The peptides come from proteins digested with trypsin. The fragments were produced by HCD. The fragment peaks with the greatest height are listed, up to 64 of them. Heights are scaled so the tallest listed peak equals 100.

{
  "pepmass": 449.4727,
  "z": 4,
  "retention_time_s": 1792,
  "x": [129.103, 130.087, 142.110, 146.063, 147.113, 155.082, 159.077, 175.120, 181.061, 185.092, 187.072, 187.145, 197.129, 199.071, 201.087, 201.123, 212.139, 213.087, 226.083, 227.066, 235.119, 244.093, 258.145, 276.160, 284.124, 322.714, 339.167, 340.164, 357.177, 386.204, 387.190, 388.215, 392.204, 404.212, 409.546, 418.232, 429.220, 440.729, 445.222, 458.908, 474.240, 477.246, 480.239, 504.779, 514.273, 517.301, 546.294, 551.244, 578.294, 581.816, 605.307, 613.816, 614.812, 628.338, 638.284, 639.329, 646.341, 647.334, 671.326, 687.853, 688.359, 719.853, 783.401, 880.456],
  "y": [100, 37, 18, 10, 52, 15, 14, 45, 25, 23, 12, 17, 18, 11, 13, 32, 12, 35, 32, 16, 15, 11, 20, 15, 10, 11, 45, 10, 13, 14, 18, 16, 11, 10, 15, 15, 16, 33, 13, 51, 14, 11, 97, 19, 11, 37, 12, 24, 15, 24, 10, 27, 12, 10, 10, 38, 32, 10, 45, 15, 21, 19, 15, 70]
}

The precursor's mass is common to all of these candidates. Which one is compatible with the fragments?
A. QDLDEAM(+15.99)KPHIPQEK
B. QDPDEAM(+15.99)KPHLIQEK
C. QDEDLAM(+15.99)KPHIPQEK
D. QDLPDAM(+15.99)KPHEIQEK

It is D, QDLPDAM(+15.99)KPHEIQEK. Matching b and y ions: 7 for A, 5 for B, 4 for C and 18 for D.

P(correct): 99%
Ions assigned:
- y1, 147.11
- y2, 276.16
- y3, 404.21
- y4, 517.30
- y5, 646.34
- y6, 783.40
- y6++, 392.20
- y7, 880.46
- y7++, 440.73
- y8++, 504.78
- y9++, 578.29
- y10++, 613.82
- y10+++, 409.55
- y11++, 671.33
- y12++, 719.85
- y12+++, 480.24
- b2, 244.09
- b3, 357.18
- y1-H2O, 129.10
- y1-NH3, 130.09
- y2-H2O, 258.15
- y3-H2O, 386.20
- y3-NH3, 387.19
- y5-H2O, 628.34
- y9-CH4SO++, 546.29
- y10-CH4SO++, 581.82
- y10-NH3++, 605.31
- y11-CH4SO++, 639.33
- y12-CH4SO++, 687.85
- b2-H2O, 226.08
- b2-NH3, 227.07
- b3-H2O, 339.17
- b5-H2O, 551.24
- precursor-NH3++++, 445.22
- internal-DA-CO, 159.08
- internal-PD-CO, 185.09
- internal-DA, 187.07
- internal-PD, 213.09
- internal-PH, 235.12
- internal-PDA, 284.12
- internal-PHEI, 477.25
- y12-CH4SO++ M+1, 688.36